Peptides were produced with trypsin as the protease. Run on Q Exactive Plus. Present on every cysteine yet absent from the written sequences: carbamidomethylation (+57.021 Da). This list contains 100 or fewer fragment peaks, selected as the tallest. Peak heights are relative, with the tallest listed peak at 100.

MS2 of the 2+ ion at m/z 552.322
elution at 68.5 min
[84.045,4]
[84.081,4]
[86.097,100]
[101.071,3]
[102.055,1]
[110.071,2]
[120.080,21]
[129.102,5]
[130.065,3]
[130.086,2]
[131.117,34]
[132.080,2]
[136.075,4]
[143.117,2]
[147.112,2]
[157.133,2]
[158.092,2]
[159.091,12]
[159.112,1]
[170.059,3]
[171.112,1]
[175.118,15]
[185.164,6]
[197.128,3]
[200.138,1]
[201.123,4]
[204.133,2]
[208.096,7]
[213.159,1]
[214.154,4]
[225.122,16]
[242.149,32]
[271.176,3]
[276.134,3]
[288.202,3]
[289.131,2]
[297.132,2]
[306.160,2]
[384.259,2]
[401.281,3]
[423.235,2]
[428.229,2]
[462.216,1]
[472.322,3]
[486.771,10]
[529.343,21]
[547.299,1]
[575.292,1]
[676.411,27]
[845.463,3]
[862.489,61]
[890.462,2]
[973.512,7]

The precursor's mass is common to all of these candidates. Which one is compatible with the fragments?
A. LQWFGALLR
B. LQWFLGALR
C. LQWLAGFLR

(A)
Matching b and y ions: 10 for A, 8 for B and 6 for C.

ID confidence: confident, 99%
Ion assignments:
immonium L/I 86.097
y7 862.489
b2 242.149
y6 676.411
y5 529.343
immonium F 120.080
b2-NH3 225.122
y1 175.118
immonium W 159.091
y8-NH3 973.512
a2 214.154
immonium Q-NH3 84.045
y4 472.322
FGA internal 276.134
y3 401.281
y2-NH3 271.176
y2 288.202
y7-NH3 845.463
immonium Q 101.071
y7-NH3²⁺ 423.235
y1-NH3 158.092
b3 428.229
y3-NH3 384.259
b4 575.292
a4 547.299